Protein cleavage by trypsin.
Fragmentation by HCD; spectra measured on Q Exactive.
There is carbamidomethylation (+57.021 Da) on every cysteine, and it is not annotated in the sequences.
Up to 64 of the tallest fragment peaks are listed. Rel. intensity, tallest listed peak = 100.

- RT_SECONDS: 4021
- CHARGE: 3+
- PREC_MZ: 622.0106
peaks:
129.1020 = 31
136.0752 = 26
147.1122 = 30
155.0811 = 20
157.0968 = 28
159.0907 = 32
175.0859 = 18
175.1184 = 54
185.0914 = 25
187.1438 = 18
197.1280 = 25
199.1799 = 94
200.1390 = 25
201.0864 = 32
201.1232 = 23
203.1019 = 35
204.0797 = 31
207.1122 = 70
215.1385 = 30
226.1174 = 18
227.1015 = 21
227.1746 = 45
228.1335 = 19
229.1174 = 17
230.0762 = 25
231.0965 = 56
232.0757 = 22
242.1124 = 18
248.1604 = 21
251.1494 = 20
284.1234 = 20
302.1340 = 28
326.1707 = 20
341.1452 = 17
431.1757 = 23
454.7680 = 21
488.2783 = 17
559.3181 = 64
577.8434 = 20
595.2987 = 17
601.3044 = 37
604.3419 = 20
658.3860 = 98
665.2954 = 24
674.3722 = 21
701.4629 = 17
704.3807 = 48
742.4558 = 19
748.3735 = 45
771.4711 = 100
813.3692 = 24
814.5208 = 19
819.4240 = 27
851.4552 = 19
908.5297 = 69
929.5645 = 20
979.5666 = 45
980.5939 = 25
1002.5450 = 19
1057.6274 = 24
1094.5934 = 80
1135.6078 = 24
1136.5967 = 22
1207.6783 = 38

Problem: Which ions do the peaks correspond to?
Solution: 175.1184: y1; 488.2783: y4; 559.3181: y5; 658.3860: y6; 771.4711: y7; 908.5297: y8; 454.7680: y8^2; 979.5666: y9; 1094.5934: y10; 1207.6783: y11; 604.3419: y11^2; 704.3807: y13^2; 819.4240: y15^2; 227.1746: b2; 199.1799: a2; 284.1234: internal-TEA-H2O; 302.1340: internal-TEA; 431.1757: internal-TEAE

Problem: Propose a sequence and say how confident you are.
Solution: ILTEAEIDAHLVALAER, 99%

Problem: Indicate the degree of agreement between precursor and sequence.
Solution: Since the calculated m/z is 622.0107, the error works out to -0.1 ppm.

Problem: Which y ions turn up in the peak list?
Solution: y1, y4, y5, y6, y7, y8, y9, y10, y11, y13 and y15.